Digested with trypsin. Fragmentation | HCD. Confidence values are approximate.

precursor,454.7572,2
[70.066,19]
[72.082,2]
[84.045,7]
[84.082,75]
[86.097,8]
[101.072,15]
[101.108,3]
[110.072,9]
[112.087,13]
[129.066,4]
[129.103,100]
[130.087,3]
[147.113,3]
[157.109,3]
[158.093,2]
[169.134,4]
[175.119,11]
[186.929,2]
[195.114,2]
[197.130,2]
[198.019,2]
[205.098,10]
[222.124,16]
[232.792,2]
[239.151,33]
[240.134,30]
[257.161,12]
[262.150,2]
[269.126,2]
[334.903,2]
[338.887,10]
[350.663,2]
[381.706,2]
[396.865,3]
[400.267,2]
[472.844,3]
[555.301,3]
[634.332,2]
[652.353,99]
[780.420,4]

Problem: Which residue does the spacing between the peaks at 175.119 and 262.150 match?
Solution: That is a gap of 87.031, so it matches serine (S) (residue mass 87.032).

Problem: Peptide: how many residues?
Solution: 8 amino acid residues.

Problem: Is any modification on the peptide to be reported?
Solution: None.

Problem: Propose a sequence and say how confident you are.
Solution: KQPVGHSR
Conf.: high
Other possibilities: n/a

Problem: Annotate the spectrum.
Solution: y6 652.353, K-NH3 immonium 84.082, b2-H2O 239.151, b2-NH3 240.134, P immonium 70.066, Q immonium 101.072, R-NH3 immonium 112.087, b2 257.161, y1 175.119, H immonium 110.072, Q-NH3 immonium 84.045, internal PV-CO 169.134, y7 780.420, y1-H2O 157.109, y5 555.301, a1 101.108, V immonium 72.082, internal PV 197.130, y1-NH3 158.093, y7-H2O++ 381.706, y2 262.150